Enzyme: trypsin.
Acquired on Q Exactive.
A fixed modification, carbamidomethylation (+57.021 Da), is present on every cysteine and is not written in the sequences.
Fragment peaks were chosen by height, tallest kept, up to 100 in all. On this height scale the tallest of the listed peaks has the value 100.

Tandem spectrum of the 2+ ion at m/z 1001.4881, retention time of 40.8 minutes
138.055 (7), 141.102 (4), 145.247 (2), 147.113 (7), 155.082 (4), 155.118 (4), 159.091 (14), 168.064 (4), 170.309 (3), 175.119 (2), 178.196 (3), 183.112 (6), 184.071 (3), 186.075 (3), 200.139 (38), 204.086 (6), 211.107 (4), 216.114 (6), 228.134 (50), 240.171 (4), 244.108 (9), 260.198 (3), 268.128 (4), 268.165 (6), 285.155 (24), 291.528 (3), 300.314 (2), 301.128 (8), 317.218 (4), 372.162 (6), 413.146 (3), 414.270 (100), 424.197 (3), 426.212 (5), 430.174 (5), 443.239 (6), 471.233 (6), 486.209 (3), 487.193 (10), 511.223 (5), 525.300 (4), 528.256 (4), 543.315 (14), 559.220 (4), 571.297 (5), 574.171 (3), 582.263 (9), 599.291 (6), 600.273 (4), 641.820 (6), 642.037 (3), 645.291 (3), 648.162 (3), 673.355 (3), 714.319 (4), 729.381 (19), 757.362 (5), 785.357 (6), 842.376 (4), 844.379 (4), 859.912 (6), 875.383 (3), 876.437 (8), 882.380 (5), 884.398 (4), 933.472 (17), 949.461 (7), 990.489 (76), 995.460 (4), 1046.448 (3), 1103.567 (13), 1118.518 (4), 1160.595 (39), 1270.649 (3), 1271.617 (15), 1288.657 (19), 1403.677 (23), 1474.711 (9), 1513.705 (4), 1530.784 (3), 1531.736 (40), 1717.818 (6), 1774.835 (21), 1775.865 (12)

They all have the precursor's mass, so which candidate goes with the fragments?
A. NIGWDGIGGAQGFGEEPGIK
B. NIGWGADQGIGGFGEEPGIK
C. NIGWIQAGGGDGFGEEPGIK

Candidate B, NIGWGADQGIGGFGEEPGIK. Matched b and y ions stand at 14 for A, 24 for B and 14 for C.

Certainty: high
Identified fragments: 147.113 y1; 155.082 internal PG; 159.091 W immonium; 200.139 a2; 211.107 b2-NH3; 216.114 internal GW-CO; 228.134 b2; 244.108 internal GW; 260.198 y2; 268.128 b3-NH3; 268.165 internal PGI; 285.155 b3; 301.128 internal GWG; 317.218 y3; 414.270 y4; 430.174 internal WGAD; 443.239 a4; 471.233 b4; 511.223 b5-NH3; 525.300 y5-H2O; 528.256 b5; 543.315 y5; 571.297 a6; 582.263 b6-NH3; 599.291 b6; 714.319 b7; 729.381 y7; 757.362 y16-H2O++; 842.376 b8; 876.437 y8; 882.380 b9-NH3; 933.472 y9; 990.489 y10; 995.460 b10-NH3; 1103.567 y11; 1160.595 y12; 1270.649 y13-H2O; 1271.617 y13-NH3; 1288.657 y13; 1403.677 y14; 1474.711 y15; 1531.736 y16; 1717.818 y17; 1774.835 y18